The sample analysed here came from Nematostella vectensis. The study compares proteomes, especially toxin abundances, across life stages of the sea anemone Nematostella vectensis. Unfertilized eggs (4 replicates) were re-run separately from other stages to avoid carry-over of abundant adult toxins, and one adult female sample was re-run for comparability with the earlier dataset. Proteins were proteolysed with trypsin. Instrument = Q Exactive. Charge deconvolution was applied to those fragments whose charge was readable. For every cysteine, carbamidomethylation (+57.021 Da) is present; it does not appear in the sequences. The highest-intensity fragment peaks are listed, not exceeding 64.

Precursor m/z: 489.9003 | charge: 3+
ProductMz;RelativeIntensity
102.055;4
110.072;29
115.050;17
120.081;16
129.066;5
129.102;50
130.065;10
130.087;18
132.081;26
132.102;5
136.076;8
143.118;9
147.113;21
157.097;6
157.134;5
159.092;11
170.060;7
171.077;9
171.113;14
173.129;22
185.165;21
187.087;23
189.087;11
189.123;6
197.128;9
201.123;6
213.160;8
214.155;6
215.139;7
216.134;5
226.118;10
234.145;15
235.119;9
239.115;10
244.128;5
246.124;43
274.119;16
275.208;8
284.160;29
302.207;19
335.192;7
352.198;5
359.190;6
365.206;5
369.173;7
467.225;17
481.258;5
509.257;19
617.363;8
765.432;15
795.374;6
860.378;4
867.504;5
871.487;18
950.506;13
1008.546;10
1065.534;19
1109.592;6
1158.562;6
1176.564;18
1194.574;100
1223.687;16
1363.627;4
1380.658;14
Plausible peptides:
* SWEDRWVSSTSK 99%
Bond coverage: 8 of 11; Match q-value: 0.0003; Protein match: Calreticulin (NEMVEDRAFT_v1g61368, A7RK57); Organism: Nematostella vectensis; Neutral mass: 1466.679 Da
What each peak is:
ion	m/z
E immonium	102.055
y1-H2O	129.102
y1-NH3	130.087
y1	147.113
y2-H2O	216.134
y2	234.145
a2	246.124
b2	274.119
y3	335.192
y5	509.257
y8	950.506
y9	1065.534
y10-H2O	1176.564
y10	1194.574
y11-NH3	1363.627
y11	1380.658